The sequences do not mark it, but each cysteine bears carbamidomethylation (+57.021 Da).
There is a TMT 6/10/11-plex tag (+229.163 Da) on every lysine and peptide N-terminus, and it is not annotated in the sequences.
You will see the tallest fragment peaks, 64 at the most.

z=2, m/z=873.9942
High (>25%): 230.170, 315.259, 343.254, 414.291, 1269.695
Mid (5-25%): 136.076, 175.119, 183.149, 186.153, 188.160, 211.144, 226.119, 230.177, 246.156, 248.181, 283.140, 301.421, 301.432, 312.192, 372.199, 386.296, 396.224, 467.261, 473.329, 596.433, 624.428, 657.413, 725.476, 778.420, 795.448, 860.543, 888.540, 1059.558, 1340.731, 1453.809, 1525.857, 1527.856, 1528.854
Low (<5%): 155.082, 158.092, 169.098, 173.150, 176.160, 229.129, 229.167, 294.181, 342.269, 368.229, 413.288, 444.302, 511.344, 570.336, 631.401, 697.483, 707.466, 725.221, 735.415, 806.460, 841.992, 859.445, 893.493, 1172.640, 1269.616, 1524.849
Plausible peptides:
* LAPITYPQGLAM(+15.99)AR	0.99
Modified residues: oxidation on M12
Formula: C76[13C]4H132N19[15N]O21S
Error: +2.1 ppm
Bonds covered: 8 of 13
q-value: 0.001
Protein match: Ras-related C3 botulinum toxin substrate 3 (Rac3, P60764)
Residues: 134-147
Taxon: Mus musculus
Fragment assignments: 136.076 [immonium Y], 158.092 [y1-NH3], 175.119 [y1], 229.129 [y2-NH3], 230.170 [intact tag], 246.156 [y2], 283.140 [PQG internal], 294.181 [PIT-H2O internal], 312.192 [PIT internal], 315.259 [a1], 343.254 [b1], 386.296 [a2], 396.224 [PQGL internal], 414.291 [b2], 467.261 [PQGLA internal], 511.344 [b3], 570.336 [y6-CH4SO], 596.433 [a4], 624.428 [b4], 697.483 [a5], 707.466 [b5-H2O], 725.476 [b5], 795.448 [y8-CH4SO], 841.992 [parent-CH4SO++], 859.445 [y8], 860.543 [a6], 888.540 [b6], 1059.558 [y10-CH4SO], 1172.640 [y11-CH4SO], 1269.695 [y12-CH4SO], 1340.731 [y13-CH4SO]

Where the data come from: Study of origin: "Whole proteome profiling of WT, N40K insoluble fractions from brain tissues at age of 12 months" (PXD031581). Species of origin: Mus musculus. Sample details: run type: fraction series; material: hippocampus; time: 12 months of age; extract: RIPA-insoluble fraction (8 M urea, 2% SDS); tmt mix: wild type and N40K transgenic; fraction: 29. Protease: trypsin. Fragmentation was carried out by HCD, with Q Exactive HF as the instrument.